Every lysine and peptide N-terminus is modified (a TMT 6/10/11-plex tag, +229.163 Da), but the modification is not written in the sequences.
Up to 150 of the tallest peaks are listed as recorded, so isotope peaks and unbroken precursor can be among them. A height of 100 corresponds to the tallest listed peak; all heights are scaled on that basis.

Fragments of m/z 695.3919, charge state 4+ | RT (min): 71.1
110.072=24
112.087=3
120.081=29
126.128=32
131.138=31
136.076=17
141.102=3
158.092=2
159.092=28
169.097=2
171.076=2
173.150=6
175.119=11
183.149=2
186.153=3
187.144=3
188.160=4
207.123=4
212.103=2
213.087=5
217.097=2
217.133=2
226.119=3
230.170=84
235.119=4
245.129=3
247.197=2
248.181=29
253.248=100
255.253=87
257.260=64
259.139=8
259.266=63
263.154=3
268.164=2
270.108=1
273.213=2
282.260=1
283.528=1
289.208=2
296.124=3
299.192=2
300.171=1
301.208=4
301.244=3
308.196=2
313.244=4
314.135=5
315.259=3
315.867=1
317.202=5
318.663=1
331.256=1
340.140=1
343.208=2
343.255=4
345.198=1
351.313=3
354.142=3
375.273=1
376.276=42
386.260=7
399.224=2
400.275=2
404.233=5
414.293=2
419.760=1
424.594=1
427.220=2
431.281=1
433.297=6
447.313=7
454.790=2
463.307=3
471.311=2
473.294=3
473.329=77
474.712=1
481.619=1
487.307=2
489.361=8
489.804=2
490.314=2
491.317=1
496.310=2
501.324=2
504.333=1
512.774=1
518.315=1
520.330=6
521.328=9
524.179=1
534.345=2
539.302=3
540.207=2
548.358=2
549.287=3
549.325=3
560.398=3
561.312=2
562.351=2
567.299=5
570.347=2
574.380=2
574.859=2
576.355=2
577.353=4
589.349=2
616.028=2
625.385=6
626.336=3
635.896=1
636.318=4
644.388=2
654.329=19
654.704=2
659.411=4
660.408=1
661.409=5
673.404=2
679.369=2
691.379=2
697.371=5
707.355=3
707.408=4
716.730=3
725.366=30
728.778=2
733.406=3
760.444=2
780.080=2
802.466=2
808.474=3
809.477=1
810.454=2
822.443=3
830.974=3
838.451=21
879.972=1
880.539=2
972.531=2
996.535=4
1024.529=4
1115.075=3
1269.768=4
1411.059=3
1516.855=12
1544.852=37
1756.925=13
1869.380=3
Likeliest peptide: SSYSALWYKPDTLFSTPK (very strong, 99%)
PTMs: only the fixed ones | Formula: C123[13C]12H203N24[15N]3O35 | Calculated monoisotopic mass: 2777.5249 Da | Precursor mass error: +4.9 ppm | Bonds covered: 14 of 17 | Neutral mass: 2777.538 Da | Order not shown by the fragments: Y8-K9, P10-D11, T12-L13
Assigned peaks:
120.081 imm. F
126.128 reporter
131.138 reporter
136.076 imm. Y
159.092 imm. W
230.170 cleaved tag
289.208 a1
296.124 internal-PDT-H2O
314.135 internal-PDT
317.202 b1
376.276 y1
404.233 b2
427.220 internal-PDTL
473.329 y2
539.302 a3
549.287 b3-H2O
567.299 b3
570.347 internal-KPD
574.380 y3
626.336 a4
636.318 b4-H2O
654.329 b4
661.409 y4
697.371 a5
707.355 b5-H2O
707.408 internal-WYK
725.366 b5
733.406 internal-YKPD
808.474 y5
809.477 y5 iso1
810.454 a6
838.451 b6
996.535 a7
1024.529 b7
1516.855 a9
1544.852 b9
1756.925 b11

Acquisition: Taxon: Lathyrus oleraceus subsp. oleraceus. Sample conditions: material: seed protein isolate. Protease used: trypsin. These spectra were measured on Q Exactive.